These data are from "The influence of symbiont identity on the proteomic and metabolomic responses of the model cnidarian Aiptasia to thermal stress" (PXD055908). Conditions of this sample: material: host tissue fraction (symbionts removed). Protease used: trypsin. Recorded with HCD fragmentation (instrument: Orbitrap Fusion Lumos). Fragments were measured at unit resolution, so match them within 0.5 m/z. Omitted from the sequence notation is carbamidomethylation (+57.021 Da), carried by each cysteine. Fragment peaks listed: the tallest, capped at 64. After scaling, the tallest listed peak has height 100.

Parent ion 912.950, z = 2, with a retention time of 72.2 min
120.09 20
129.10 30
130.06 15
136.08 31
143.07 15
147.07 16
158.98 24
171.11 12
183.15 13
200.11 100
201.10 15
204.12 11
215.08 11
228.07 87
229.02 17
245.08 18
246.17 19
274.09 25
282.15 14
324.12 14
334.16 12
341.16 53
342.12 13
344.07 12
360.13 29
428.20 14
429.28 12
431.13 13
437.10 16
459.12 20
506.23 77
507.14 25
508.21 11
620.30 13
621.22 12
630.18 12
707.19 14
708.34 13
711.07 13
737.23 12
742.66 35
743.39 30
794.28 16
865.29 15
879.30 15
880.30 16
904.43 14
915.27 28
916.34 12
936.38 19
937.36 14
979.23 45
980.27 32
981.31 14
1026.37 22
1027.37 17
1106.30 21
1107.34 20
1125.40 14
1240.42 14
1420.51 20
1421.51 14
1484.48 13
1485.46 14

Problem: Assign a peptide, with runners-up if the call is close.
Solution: NLIPM(ox)DVNGFSDPYVK (99%)

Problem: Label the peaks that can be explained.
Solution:
120.09 → imm F
129.10 → y1-H2O
136.08 → imm Y
147.07 → y1
200.11 → a2
228.07 → b2
246.17 → y2
324.12 → b3-NH3
341.16 → b3
506.23 → y4
507.14 → y4 iso1
708.34 → y6
742.66 → y13²⁺
1026.37 → y9
1027.37 → y9 iso1
1125.40 → y10
1240.42 → y11
1484.48 → y13
1485.46 → y13 iso1